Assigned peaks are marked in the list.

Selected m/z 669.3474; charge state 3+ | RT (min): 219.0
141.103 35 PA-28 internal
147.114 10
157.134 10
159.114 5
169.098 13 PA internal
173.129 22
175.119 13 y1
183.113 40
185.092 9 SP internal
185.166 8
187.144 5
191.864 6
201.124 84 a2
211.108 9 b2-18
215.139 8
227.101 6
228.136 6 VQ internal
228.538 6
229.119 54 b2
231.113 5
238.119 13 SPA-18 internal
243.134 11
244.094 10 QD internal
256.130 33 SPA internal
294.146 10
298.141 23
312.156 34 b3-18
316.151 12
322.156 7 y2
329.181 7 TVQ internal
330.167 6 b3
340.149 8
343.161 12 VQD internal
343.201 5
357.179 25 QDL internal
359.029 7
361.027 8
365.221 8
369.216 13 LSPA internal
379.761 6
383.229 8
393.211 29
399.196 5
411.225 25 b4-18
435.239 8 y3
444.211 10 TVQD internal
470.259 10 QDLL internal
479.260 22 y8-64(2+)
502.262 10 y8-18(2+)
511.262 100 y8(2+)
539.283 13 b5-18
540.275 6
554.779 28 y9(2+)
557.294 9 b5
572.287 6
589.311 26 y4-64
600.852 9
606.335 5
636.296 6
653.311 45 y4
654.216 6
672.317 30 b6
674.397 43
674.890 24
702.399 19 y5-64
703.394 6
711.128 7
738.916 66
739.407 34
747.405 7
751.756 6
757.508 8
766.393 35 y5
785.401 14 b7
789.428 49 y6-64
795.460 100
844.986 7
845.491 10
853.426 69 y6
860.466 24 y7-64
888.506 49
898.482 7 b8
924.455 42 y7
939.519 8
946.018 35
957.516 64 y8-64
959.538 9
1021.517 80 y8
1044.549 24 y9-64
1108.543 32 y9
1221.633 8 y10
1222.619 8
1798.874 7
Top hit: EVTVQDLLSPASIW[Dioxidation]LM[Oxidation]R - 0.90
Modifications: dioxidation on W14 and oxidation on M16
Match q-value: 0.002
Stretches of unproven order: E1-V2, V4-Q5

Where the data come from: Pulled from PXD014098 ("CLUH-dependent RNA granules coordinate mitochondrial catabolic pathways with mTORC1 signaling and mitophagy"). The sample comes from Mus musculus. Sample details: material: primary hepatocytes; genotype: liver-specific Cluh knockout. Digestion enzyme: trypsin. Setup: Q Exactive, HCD.